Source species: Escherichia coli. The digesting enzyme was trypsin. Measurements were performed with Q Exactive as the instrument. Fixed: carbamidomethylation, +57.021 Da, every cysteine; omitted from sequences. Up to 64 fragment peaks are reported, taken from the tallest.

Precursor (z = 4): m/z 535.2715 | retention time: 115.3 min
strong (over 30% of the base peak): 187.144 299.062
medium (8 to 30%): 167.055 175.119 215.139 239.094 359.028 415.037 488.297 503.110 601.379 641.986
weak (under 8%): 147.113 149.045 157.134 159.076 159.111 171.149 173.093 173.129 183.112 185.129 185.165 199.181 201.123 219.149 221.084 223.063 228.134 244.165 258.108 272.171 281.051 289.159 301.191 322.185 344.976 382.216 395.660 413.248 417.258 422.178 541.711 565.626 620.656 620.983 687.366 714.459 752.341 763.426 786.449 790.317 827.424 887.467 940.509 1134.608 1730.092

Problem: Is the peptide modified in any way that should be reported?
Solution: Yes. Present: oxidation on M5.

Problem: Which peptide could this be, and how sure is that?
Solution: TLNDM(ox)RQEYEQLIAKNR (0.99)

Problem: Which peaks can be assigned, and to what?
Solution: 175.119 is y1 | 289.159 is y2 | 417.258 is y3 | 488.297 is y4 | 601.379 is y5 | 301.191 is y5 2+ | 714.459 is y6 | 1134.608 is y9 | 565.626 is y13 3+ | 641.986 is y15 3+ | 215.139 is b2 | 413.248 is y7-NH3 2+ | 687.366 is y11-H2O 2+ | 187.144 is a2

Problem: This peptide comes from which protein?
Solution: Keratin, type I cytoskeletal 9 (KRT9, P35527, Homo sapiens), residues 322 to 338.

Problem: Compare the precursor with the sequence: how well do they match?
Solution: The computed m/z is 535.2719; the error is therefore -0.8 ppm.